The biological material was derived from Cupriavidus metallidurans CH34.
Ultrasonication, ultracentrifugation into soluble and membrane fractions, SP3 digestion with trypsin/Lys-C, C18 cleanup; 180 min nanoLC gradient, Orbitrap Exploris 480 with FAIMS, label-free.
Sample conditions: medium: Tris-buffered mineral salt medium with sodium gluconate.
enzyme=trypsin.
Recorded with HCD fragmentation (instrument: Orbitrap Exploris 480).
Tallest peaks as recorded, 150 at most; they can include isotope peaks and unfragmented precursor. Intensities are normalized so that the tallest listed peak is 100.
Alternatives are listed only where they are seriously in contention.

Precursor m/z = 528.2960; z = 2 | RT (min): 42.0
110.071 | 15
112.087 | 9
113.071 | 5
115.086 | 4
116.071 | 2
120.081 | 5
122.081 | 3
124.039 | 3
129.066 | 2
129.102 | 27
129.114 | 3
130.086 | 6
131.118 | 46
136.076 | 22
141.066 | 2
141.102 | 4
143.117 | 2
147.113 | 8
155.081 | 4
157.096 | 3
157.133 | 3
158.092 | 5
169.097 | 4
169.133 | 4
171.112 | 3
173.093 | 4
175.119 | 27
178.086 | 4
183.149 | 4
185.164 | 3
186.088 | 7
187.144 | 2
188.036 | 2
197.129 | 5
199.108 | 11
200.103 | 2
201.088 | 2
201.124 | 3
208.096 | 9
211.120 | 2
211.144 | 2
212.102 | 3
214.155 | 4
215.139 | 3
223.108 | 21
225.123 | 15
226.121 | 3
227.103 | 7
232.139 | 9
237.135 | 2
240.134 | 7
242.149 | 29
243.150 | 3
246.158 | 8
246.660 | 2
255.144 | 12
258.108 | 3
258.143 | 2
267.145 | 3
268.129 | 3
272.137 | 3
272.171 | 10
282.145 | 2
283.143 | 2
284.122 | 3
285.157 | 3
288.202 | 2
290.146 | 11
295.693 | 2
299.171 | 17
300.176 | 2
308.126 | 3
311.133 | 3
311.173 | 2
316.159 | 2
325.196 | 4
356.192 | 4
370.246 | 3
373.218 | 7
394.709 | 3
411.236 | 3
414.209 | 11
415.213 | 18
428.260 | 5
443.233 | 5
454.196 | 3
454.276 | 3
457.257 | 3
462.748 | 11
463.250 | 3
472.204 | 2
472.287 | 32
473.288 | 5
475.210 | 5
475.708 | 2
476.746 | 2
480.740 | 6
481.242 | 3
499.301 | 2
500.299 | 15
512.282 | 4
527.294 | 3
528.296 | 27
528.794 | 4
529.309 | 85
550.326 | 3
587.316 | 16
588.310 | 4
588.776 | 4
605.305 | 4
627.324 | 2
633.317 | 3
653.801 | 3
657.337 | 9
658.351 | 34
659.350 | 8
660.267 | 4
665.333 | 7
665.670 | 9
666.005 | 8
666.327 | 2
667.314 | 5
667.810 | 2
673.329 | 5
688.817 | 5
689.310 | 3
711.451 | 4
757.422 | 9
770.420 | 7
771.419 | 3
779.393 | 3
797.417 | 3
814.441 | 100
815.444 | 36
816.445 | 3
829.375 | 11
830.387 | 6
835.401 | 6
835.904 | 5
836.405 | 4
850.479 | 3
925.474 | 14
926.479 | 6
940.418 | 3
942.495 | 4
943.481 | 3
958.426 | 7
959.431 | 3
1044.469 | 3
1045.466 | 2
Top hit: LQGVADVTPR (prob. 0.99)
Mods: none; Chemical formula: C45H78N14O15; Monoisotopic mass: 1054.5771 Da; Mass error: +0.3 ppm; Intensity explained: 45%; Cleavages seen: 9 of 9
Peak annotations: 175.119: y1; 272.171: y2; 373.218: y3; 472.287: y4; 587.316: y5; 658.351: y6; 757.422: y7; 814.441: y8; 942.495: y9; 242.149: b2; 299.171: b3; 158.092: y1-NH3; 255.144: y2-NH3; 356.192: y3-NH3; 454.276: y4-H2O; 285.157: y5-H2O++; 797.417: y8-NH3; 925.474: y9-NH3; 462.748: y9-H2O++; 225.123: b2-NH3; 282.145: b3-NH3; 214.155: a2; 528.296: p++; 129.102: internal GV-CO; 143.117: internal VA-CO; 157.096: internal GV; 171.112: internal VA; 186.088: internal QG; 199.108: internal TP; 201.124: internal VT; 112.087: imm. R-NH3; 129.114: imm. R; 243.150: b2 iso1; 300.176: b3 iso1; 463.250: y9-H2O++ iso1; 473.288: y4 iso1; 528.794: p++ iso1; 659.350: y6 iso1; 815.444: y8 iso1; 816.445: y8 iso2; 926.479: y9-NH3 iso1